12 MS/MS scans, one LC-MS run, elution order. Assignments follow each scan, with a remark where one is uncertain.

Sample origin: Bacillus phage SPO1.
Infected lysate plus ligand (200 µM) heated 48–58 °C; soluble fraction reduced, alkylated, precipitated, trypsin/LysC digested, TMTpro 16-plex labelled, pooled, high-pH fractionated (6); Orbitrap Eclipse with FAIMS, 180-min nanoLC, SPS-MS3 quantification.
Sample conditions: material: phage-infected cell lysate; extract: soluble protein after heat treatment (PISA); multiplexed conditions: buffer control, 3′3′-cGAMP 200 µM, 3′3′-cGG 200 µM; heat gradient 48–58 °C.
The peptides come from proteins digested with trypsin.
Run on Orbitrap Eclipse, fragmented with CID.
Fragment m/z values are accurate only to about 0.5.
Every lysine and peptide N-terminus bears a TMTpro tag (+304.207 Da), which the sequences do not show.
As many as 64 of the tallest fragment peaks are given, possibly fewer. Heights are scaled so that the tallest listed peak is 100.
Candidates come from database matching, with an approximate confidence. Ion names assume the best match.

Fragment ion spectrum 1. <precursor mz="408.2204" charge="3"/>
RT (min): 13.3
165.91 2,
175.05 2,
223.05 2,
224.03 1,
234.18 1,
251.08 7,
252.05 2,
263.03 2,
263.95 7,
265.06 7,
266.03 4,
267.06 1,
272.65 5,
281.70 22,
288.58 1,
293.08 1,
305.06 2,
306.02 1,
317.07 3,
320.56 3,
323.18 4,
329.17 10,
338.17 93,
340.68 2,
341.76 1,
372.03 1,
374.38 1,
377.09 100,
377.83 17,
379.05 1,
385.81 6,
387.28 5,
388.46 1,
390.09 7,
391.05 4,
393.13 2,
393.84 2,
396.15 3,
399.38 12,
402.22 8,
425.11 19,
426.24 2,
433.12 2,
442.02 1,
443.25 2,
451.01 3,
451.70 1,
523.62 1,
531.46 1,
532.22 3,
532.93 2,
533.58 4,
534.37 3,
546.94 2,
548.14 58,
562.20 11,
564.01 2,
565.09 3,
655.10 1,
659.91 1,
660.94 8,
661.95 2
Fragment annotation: {"y4++": 281.70, "y5-H2O++": 329.17, "y2 or y5++": 338.17, "b4++": 399.38, "y3": 425.11, "y3 M+1": 426.24, "b2": 548.14, "y4": 562.20}
Leading candidate: QDIHSYR - probable, 95%
Theoretical neutral mass: 1221.6427 Da
Bonds covered: 3 of 6

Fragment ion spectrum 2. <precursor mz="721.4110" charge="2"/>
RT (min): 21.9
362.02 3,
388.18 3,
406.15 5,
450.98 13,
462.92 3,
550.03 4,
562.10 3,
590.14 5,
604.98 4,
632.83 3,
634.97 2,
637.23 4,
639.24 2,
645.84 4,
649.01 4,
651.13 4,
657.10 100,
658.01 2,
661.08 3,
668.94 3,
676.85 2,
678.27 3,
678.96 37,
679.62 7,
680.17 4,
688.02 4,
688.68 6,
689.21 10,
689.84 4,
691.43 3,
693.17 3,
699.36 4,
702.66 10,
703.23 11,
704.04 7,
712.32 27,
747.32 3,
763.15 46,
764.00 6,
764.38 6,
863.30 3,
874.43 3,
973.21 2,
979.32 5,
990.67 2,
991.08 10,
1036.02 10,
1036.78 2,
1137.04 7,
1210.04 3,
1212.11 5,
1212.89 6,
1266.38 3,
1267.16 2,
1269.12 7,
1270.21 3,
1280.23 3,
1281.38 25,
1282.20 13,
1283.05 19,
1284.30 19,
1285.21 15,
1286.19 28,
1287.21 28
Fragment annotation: {"b1": 406.15, "y1": 450.98, "b2": 462.92, "b3": 550.03, "y2-NH3": 562.10, "y3-NH3": 649.01, "a4": 651.13, "b4-H2O": 661.08, "b4": 678.96, "prec-H2O++": 712.32, "y4": 763.15, "y4 M+1": 764.00, "b6": 863.30, "b7-H2O": 973.21, "y6": 979.32, "b7": 991.08}
Leading candidate: TGSEPSQK - secure, 98%
Theoretical neutral mass: 1440.8070 Da
Bonds covered: 6 of 7

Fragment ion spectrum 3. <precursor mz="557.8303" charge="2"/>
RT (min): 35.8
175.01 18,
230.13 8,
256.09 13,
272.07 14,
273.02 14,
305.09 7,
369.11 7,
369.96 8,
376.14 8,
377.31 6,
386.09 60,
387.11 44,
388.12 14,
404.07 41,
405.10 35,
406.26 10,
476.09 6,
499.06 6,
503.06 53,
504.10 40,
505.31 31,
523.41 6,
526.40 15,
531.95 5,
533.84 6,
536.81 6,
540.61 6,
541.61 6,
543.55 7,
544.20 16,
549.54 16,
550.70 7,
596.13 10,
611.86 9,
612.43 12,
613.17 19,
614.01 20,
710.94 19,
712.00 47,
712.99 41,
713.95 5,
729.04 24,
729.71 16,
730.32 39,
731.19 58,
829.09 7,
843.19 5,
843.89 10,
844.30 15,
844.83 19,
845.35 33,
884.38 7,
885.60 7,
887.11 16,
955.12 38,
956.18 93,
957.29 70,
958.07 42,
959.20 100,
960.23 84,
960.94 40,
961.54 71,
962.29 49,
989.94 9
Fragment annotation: {"y1": 175.01, "y2": 272.07, "y3-NH3": 369.11, "a1": 376.14, "y3": 386.09, "b1": 404.07, "b2": 503.06, "y5": 611.86, "y6": 710.94, "b4": 729.04, "b5": 843.19}
Leading candidate: VVPENPR - probable, 90%
Theoretical neutral mass: 1113.6467 Da
Bonds covered: 5 of 6

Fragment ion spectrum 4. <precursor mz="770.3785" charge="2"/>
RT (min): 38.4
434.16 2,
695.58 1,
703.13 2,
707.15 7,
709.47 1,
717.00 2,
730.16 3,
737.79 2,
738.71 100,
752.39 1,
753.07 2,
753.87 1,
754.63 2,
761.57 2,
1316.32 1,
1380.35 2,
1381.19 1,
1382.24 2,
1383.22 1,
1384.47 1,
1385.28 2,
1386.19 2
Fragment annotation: no ion series assigned
Leading candidate: EQM[Oxidation]EWVQNR - probable, 90%
Theoretical neutral mass: 1538.7472 Da
Bonds covered: 0 of 8

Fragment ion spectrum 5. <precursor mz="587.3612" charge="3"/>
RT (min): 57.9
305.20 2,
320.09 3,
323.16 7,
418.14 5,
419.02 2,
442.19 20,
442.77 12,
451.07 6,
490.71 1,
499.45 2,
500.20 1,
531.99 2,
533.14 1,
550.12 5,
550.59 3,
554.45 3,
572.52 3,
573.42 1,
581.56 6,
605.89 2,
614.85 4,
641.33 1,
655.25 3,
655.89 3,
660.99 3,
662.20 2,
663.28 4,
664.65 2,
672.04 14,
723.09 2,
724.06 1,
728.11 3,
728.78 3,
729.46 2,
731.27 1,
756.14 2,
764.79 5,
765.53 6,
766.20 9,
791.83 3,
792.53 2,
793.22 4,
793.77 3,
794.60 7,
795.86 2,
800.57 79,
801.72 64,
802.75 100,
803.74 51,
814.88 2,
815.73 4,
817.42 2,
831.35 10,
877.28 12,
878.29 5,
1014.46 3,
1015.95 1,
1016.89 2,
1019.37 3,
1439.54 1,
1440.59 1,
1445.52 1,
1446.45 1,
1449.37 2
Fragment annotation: {"b1": 418.14, "y2++ or y6-H2O+++": 442.19, "y1": 451.07, "y4++": 550.12, "y5++": 614.85, "b6++": 655.25, "y6++": 672.04, "b5": 877.28, "b5 M+1": 878.29}
Leading candidate: LNETDKK - probable, 90%
Theoretical neutral mass: 1759.0661 Da
Bonds covered: 5 of 6

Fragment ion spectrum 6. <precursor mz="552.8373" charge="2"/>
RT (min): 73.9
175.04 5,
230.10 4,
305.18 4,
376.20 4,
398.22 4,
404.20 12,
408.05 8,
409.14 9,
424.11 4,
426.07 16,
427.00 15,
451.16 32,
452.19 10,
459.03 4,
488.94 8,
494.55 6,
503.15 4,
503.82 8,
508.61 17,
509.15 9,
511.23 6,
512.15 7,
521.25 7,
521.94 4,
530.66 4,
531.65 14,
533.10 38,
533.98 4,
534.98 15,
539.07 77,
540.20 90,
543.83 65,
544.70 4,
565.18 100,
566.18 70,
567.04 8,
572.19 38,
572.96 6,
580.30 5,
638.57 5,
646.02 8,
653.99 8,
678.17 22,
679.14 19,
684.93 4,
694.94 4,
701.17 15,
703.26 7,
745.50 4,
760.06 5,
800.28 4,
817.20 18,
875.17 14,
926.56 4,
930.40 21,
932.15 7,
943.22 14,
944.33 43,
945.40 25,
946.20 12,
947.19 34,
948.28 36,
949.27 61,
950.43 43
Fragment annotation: {"y1": 175.04, "y5++": 230.10, "a1": 376.20, "b1": 404.20, "y5": 459.03, "b2": 533.10, "b2 M+1": 533.98, "prec-H2O++": 543.83, "y6": 572.19, "y7": 701.17, "b4": 703.26, "b6": 817.20, "b7": 930.40}
Leading candidate: VEIGGGIR - secure, 99%
Theoretical neutral mass: 1103.6623 Da
Bonds covered: 6 of 7

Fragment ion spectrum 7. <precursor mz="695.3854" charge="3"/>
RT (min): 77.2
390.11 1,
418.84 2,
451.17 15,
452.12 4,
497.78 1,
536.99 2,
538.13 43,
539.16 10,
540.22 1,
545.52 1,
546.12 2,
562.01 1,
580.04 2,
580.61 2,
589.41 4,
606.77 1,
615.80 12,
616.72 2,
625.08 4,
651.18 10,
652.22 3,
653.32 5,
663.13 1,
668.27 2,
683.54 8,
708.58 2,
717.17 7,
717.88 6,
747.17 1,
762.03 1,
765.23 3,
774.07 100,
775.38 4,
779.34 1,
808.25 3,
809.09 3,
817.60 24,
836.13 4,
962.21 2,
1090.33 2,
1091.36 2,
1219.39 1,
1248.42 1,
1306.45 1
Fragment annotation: {"y1": 451.17, "y1 M+1": 452.12, "y2": 538.13, "y2 M+1": 539.16, "b8-H2O++": 580.04, "b9-H2O++": 615.80, "y3": 651.18, "y3 M+1": 652.22, "b10++": 653.32, "b11++": 717.17, "b4": 747.17, "b12++": 774.07, "b13-H2O++": 808.25, "b13++": 817.60, "b7": 1090.33, "b7 M+1": 1091.36, "b9": 1248.42}
Leading candidate: LAEESQQSAGQISK - secure, 99%
Theoretical neutral mass: 2083.1406 Da
Bonds covered: 7 of 13

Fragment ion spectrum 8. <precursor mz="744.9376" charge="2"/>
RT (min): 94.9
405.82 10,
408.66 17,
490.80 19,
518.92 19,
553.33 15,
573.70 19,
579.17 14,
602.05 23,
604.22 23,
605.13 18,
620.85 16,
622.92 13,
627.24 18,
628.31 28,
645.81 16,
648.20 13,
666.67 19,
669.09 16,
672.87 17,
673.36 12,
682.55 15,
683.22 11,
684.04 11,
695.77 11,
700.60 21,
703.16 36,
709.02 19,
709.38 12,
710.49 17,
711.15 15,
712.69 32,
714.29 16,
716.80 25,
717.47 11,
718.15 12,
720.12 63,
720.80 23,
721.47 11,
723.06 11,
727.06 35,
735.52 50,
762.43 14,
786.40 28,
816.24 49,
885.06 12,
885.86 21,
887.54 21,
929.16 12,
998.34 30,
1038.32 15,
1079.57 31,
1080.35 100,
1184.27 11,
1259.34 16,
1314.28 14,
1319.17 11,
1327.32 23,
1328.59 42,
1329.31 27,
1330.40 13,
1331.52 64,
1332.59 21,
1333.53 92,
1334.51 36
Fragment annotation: {"y6": 602.05, "b3": 604.22, "y7": 673.36, "b4": 703.16, "prec-H2O++": 735.52, "y8": 786.40, "b5": 816.24, "b6": 887.54, "y10": 998.34}
Leading candidate: GEIVIAGPSVSR - secure, 99%
Theoretical neutral mass: 1487.8632 Da
Bonds covered: 5 of 11

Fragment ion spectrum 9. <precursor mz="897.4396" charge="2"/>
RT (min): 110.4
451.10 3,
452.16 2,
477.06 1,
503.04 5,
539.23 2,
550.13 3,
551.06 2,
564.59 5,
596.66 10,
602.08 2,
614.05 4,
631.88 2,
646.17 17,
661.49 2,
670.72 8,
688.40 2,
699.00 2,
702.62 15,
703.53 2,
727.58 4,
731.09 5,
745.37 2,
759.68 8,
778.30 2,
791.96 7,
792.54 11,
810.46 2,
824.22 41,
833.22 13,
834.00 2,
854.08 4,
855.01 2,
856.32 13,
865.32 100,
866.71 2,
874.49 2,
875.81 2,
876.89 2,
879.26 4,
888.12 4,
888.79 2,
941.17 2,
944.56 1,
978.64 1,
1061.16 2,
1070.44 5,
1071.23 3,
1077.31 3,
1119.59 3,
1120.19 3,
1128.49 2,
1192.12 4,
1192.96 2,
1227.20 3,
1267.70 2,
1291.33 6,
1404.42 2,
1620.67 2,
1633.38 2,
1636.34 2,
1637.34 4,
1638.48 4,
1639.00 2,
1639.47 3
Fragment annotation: {"y5": 503.04, "b7++": 596.66, "b8++": 646.17, "y7-H2O": 699.00, "b9++": 702.62, "b12++": 824.22, "y8": 854.08, "y8 M+1": 855.01, "prec-H2O++": 888.12, "b6": 1077.31, "b7": 1192.12, "b7 M+1": 1192.96, "b8": 1291.33}
Leading candidate: M[Oxidation]LM[Oxidation]LDHDVLGGEQ - secure, 99%
Theoretical neutral mass: 1792.8660 Da
Bonds covered: 6 of 12

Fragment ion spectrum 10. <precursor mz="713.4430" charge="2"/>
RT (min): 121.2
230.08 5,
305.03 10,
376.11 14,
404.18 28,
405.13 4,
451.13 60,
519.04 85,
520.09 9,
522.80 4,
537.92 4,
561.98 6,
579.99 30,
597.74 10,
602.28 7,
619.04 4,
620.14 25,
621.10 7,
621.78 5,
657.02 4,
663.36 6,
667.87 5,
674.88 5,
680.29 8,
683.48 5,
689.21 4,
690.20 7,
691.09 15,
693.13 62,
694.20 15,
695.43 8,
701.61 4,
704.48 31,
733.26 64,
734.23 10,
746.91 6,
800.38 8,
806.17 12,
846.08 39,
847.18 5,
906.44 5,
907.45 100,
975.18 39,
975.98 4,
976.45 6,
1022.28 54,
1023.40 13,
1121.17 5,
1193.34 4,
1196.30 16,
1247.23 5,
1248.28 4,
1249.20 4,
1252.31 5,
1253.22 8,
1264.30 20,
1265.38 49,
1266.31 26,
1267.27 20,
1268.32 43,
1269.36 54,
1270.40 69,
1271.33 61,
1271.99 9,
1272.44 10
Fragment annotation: {"a1": 376.11, "b1": 404.18, "b1 M+1": 405.13, "y1": 451.13, "b2": 519.04, "b2 M+1": 520.09, "y2-H2O": 561.98, "y2": 579.99, "b3-H2O": 602.28, "b3": 620.14, "b3 M+1": 621.10, "y3": 693.13, "y3 M+1": 694.20, "prec-H2O++": 704.48, "b4": 733.26, "b4 M+1": 734.23, "y4": 806.17, "b5": 846.08, "b5 M+1": 847.18, "y5": 907.45, "b6": 975.18, "y6": 1022.28, "y6 M+1": 1023.40}
Leading candidate: VDTILEK - secure, 99%
Theoretical neutral mass: 1424.8736 Da
Bonds covered: 6 of 6

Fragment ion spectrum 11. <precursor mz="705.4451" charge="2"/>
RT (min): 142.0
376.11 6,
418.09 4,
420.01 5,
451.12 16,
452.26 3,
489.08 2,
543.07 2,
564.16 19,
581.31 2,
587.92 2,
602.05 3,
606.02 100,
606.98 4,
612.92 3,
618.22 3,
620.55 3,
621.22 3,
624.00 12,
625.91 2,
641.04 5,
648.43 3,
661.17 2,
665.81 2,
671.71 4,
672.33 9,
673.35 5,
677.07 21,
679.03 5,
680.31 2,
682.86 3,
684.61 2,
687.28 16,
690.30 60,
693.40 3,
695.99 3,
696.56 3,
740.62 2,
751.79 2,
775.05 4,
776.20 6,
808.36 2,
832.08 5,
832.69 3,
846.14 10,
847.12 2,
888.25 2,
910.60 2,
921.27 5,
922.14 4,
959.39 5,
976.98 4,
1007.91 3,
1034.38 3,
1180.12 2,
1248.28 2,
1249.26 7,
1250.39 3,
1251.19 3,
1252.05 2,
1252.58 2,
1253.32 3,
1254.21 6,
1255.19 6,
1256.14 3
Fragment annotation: {"b1": 376.11, "y1": 451.12, "y1 M+1": 452.26, "b2": 489.08, "y2": 564.16, "y3-H2O": 661.17, "y4": 808.36, "b5": 846.14, "b5 M+1": 847.12, "y5": 921.27, "y5 M+1": 922.14, "b6": 959.39, "y6": 1034.38}
Leading candidate: AILEDLK - uncertain, 45%; or ALIEDIK - uncertain, 45%
I/L variants: identical fragment masses.

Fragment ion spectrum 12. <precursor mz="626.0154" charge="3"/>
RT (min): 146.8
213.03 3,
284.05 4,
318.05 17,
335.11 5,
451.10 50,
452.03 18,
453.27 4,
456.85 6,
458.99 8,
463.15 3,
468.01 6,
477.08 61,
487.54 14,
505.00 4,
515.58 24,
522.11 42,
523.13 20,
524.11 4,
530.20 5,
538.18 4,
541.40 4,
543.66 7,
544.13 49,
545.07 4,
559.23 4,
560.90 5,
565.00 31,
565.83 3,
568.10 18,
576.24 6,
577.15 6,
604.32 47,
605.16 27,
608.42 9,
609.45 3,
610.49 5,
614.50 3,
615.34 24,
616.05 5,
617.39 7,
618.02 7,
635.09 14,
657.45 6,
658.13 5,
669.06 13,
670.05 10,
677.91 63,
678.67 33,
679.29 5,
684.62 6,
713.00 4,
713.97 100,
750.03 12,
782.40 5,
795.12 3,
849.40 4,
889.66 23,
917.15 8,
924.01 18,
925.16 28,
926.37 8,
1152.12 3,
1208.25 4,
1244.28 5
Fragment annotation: {"y3++": 335.11, "y1": 451.10, "y1 M+1": 452.03, "y6++": 477.08, "y2-NH3": 505.00, "y2": 522.11, "y7++": 541.40, "b8++": 604.32, "y3": 669.06, "b9++": 677.91, "y9++": 679.29, "b4": 795.12, "b5": 924.01, "y8": 1244.28}
Leading candidate: VDLYEPDAFAK - secure, 99%
Theoretical neutral mass: 1875.0275 Da
Bonds covered: 7 of 10